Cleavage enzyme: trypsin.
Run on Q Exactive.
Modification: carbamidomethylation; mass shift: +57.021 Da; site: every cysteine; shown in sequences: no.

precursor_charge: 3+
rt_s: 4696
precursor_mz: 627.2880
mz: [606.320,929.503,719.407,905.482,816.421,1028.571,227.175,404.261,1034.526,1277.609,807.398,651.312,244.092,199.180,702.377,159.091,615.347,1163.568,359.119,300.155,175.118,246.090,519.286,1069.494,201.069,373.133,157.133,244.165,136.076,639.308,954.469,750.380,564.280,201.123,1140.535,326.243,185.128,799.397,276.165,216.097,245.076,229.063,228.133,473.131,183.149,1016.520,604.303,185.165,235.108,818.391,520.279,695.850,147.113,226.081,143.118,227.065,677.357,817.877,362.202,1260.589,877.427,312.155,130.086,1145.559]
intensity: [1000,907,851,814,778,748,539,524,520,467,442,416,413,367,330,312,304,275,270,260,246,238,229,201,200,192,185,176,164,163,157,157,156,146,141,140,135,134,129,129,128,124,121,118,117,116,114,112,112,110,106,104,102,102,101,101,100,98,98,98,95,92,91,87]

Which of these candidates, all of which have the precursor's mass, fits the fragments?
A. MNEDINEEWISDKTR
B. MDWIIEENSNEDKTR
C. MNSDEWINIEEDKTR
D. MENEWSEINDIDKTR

Candidate A, MNEDINEEWISDKTR. Matched ions (b and y): 13 for A, 4 for B, 6 for C and 4 for D.

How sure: 0.99
Labelled peaks:
y1+ 175.118
y2+ 276.165
y3+ 404.261
y4+ 519.286
y5+ 606.320
y6+ 719.407
y7+ 905.482
y8+ 1034.526
y9+ 1163.568
y10+ 1277.609
y10++ 639.308
y11++ 695.850
b2+ 246.090
y6-NH3+ 702.377
y8-H2O+ 1016.520
y9-H2O+ 1145.559
y10-NH3+ 1260.589
b2-NH3+ 229.063
b4-NH3+ 473.131
internal IS 201.123
internal NE-CO 216.097
internal NE-H2O 226.081
internal ED-H2O 227.065
internal IN 228.133
internal NE 244.092
internal ED 245.076
internal NED 359.119
internal NEE 373.133
imm. W 159.091